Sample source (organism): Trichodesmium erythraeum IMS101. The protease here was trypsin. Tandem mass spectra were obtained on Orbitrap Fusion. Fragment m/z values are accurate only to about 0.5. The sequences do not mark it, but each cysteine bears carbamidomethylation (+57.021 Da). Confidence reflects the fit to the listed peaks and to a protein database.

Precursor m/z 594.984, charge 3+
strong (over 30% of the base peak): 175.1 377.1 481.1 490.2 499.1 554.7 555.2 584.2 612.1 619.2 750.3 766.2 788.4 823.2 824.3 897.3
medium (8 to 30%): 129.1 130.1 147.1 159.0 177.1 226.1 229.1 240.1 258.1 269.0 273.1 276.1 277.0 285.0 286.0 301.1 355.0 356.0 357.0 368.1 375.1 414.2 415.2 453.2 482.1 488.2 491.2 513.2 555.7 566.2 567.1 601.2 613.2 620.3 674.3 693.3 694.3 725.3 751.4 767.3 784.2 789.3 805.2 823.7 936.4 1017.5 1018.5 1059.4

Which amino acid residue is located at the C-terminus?
Arginine, R.

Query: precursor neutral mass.
First m/z − 1.00728, then × 3: 1781.930 Da.

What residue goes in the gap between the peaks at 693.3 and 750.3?
That is a gap of 57.0, so it matches glycine (G) (residue mass 57.0).

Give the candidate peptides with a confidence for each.
1) TELHLVGPLGFEISDR	very high

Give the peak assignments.
mz,ion
175.1,y1
273.1,y2-NH3
377.1,y3
453.2,a4
481.1,b4
482.1,b4 isotope
490.2,y4
491.2,y4 isotope
601.2,y5-H2O
619.2,y5
620.3,y5 isotope
693.3,b6
694.3,b6 isotope
750.3,b7
751.4,b7 isotope
766.2,y6
767.3,y6 isotope
805.2,b15++ or y7-H2O
823.2,y7
936.4,y8
1017.5,b10
1018.5,b10 isotope

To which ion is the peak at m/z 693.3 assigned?
That peak, m/z 693.3, is b6: the first 6 residues (TELHLV), charge 1+.